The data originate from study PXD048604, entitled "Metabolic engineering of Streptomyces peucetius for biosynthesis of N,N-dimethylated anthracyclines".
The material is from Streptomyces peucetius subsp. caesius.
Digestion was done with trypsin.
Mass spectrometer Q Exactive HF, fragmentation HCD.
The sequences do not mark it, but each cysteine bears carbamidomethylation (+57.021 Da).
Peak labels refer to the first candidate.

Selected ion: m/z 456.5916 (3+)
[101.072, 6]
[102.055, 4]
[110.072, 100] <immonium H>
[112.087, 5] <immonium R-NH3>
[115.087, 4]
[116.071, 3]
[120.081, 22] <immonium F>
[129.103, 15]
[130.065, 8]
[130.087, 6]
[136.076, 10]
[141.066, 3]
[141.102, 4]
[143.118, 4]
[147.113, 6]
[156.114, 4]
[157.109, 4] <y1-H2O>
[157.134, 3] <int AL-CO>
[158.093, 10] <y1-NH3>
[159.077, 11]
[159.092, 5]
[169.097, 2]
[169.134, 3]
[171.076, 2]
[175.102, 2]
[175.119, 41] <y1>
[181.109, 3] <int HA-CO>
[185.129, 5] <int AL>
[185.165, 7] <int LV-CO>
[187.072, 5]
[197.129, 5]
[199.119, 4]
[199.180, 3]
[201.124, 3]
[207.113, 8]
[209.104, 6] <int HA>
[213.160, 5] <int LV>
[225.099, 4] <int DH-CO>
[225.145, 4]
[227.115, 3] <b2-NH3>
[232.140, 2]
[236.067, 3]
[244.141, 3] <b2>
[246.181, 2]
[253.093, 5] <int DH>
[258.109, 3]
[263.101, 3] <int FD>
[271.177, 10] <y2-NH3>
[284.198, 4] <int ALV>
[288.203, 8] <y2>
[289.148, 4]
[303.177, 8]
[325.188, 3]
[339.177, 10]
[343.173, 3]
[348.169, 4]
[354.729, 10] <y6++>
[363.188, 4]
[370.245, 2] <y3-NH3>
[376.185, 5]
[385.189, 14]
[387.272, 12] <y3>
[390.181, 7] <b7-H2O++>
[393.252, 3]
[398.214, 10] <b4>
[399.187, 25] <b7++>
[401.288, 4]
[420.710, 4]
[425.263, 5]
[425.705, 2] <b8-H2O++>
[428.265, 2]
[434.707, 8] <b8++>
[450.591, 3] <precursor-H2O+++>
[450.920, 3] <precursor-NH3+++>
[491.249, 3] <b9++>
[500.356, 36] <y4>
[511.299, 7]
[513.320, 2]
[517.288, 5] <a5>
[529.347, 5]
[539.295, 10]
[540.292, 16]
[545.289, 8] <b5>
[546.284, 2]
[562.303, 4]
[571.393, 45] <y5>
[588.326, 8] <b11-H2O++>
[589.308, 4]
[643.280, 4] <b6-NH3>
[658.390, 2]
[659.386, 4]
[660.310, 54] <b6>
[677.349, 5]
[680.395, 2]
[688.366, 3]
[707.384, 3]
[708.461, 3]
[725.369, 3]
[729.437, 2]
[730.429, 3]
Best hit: RSPGFDHALVLR, probability 0.99
Modifications: none | Intensity explained: 62% | Cleavages seen: 9 of 11 | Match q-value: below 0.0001 | Observed mass: 1366.753 Da